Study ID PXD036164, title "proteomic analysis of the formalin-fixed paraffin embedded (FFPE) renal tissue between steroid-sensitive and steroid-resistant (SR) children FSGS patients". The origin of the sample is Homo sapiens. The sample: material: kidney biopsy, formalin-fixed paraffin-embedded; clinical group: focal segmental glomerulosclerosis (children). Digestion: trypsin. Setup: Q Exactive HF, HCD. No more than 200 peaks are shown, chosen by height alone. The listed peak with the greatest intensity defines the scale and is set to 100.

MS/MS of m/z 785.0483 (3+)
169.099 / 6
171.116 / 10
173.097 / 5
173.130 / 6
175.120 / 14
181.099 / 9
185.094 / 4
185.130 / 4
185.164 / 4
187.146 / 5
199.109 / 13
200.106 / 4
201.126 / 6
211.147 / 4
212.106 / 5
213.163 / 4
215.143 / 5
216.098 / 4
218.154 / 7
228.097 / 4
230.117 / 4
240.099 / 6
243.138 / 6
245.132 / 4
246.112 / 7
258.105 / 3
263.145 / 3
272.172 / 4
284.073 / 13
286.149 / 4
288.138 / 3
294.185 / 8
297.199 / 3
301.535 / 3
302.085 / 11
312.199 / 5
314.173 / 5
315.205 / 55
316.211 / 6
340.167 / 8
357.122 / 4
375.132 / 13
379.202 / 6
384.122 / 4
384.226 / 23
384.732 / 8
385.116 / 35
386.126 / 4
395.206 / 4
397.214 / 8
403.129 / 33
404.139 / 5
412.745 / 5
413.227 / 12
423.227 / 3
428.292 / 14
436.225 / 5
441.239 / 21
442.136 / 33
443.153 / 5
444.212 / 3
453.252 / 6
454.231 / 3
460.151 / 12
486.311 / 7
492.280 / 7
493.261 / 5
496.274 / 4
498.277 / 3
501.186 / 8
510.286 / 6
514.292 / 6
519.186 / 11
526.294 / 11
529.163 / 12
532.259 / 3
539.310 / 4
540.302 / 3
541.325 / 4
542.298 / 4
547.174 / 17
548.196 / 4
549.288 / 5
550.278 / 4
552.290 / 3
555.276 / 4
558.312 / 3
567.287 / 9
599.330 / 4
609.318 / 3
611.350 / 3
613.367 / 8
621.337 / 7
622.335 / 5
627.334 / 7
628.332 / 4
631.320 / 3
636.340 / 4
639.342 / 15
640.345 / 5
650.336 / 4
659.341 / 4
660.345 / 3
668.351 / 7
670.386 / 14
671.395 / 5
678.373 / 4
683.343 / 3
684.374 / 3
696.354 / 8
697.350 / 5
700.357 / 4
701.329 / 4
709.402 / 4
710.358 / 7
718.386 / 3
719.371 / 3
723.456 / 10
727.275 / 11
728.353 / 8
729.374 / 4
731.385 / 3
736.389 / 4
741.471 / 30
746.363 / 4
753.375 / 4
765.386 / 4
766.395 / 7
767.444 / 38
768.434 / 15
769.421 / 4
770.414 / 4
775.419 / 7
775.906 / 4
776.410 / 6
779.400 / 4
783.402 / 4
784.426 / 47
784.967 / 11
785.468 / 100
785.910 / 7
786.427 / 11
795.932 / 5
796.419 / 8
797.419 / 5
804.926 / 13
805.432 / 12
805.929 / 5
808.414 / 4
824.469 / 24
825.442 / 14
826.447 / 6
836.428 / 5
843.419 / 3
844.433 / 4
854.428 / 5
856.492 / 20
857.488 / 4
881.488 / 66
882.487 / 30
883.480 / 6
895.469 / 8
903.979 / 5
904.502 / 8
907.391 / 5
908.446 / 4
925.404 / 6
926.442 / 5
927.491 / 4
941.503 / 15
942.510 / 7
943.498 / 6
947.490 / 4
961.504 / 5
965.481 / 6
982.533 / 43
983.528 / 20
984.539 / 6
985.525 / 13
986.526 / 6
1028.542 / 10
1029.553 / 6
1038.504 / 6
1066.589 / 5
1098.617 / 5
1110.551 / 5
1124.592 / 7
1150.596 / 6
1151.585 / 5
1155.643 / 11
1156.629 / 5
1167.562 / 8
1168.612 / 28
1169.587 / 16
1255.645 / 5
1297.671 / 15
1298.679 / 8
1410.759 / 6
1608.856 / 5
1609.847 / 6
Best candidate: C[Pyro-carbamidomethyl]SATGSPTPTLEWTGGPGGQLPAK
How sure: 70%
Close rivals: nothing close
Fragment ions: 169.099 (internal PA); 171.116 (internal PT-CO); 181.099 (internal PT-H2O); 185.094 (internal SP); 199.109 (internal PT); 201.126 (y2-NH3); 212.106 (internal GGP); 216.098 (internal TGG); 218.154 (y2); 230.117 (internal ATG); 246.112 (internal TGS); 284.073 (b3-H2O); 288.138 (internal WT); 302.085 (b3); 315.205 (y3); 316.211 (y3 isotope); 375.132 (a4); 384.226 (y8 2+); 384.732 (y8 2+ isotope); 385.116 (b4-H2O); 403.129 (b4); 412.745 (y9 2+); 428.292 (y4); 441.239 (y10 2+); 442.136 (b5-H2O); 460.151 (b5); 519.186 (a6); 529.163 (b6-H2O); 547.174 (b6); 613.367 (y6); 639.342 (internal PTPTLE); 640.345 (internal PTPTLE isotope); 670.386 (y7); 671.395 (y7 isotope); 727.275 (b8-H2O); 767.444 (y8); 795.932 (y16-H2O 2+); 796.419 (y16-NH3 2+); 804.926 (y16 2+); 805.432 (y16 2+ isotope); 805.929 (y16 2+ 2nd isotope); 824.469 (y9); 881.488 (y10); 882.487 (y10 isotope); 895.469 (y18-NH3 2+); 903.979 (y18 2+); 947.490 (y19 2+); 982.533 (y11); 983.528 (y11 isotope); 984.539 (y11 2nd isotope); 1150.596 (y12-H2O); 1151.585 (y12-NH3); 1168.612 (y12); 1297.671 (y13); 1298.679 (y13 isotope); 1410.759 (y14); 1608.856 (y16); 1609.847 (y16 isotope)